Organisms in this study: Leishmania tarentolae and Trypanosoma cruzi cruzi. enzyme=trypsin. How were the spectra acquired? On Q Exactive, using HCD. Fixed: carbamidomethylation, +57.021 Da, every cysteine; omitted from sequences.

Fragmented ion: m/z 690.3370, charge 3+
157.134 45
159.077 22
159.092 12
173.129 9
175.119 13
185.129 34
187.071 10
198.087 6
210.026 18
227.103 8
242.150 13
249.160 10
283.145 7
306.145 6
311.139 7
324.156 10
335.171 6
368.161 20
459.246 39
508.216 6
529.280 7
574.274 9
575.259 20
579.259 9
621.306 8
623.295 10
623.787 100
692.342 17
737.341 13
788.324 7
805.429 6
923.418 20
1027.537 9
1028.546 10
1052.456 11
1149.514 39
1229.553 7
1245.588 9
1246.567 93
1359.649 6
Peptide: LAGTGFYIPPEWYN(deam)HFR
Certainty: 0.98
Other possibilities: n/a
Modified residues: deamidation on N14; Chemical formula: C101H133N23O25; Theoretical neutral mass: 2067.9843 Da; Precursor error: +2.4 ppm; Protein match: Uncharacterized protein (LtaPh_1500700, A0A640KBX9); Location: 40-56; Species: Leishmania tarentolae
Peak identities: y9(2+) (623.787); y9 (1246.567); a2 (157.134); y8 (1149.514); y3 (459.246); b2 (185.129); internal GT (159.077); internal GFY (368.161); y8(2+) (575.259); y6 (923.418); b7-H2O (692.342); y5 (737.341); b3 (242.150); y1 (175.119); imm. W (159.092); y7 (1052.456); internal PPE (324.156); y4 (574.274); internal PE (227.103); internal FY (311.139); internal FY-CO (283.145); internal PPEWYN(deam) (788.324); b6-H2O (529.280); internal TGF (306.145); b8-H2O (805.429); y10 (1359.649)